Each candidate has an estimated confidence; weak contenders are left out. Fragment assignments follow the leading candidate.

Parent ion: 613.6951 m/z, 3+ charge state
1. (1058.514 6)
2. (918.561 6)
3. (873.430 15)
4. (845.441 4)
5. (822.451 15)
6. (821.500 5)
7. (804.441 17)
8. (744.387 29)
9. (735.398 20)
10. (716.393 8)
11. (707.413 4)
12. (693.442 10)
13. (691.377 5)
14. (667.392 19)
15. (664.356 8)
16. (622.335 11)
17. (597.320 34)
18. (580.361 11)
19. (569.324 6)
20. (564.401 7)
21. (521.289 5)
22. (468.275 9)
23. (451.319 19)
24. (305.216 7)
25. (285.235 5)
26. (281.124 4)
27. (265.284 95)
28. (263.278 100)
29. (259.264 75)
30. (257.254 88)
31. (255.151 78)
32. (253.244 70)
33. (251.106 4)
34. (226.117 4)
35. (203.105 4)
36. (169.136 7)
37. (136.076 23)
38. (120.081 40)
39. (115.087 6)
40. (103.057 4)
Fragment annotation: 451.319 y1, 564.401 y2, 693.442 y3, 821.500 y4, 918.561 y5, 521.289 b2, 622.335 b3, 822.451 b5, 804.441 b5-H2O, 305.216 cleaved tag
Leading candidate: [+304.2071]-SETISVPQEIK[+304.2071]
ID confidence: 0.90
Mods: a TMTpro tag on the N-terminus and a TMTpro tag on K11
Formula: C69[13C]14H141N15[15N]4O26
Explained intensity: 11%
Cleavages seen: 8 of 10
Species: Cricetulus griseus
Measured neutral mass: 1838.063 Da
Stretches of unproven order: S1-E2, I4-S5
Probable second peptide in the scan: [+304.2071]-YEFEQGLSEK[+304.2071] (3+, m/z 613.33): 580.361 y2, 597.320 b2, 667.392 y3, 744.387 b3, 873.430 b4, 1058.514 b6

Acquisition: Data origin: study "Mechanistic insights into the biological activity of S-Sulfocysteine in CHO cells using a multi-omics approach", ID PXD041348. Biological source: Cricetulus griseus. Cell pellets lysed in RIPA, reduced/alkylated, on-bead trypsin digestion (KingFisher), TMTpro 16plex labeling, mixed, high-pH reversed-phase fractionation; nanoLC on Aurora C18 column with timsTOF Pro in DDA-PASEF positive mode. Sample details: run type: fraction series; strain: CHO-K1 GS; material: cells; extract: tryptic peptides, high pH reversed-phase fraction; fraction: fraction 2. The digesting enzyme was trypsin. MS/MS acquired on timsTOF Pro.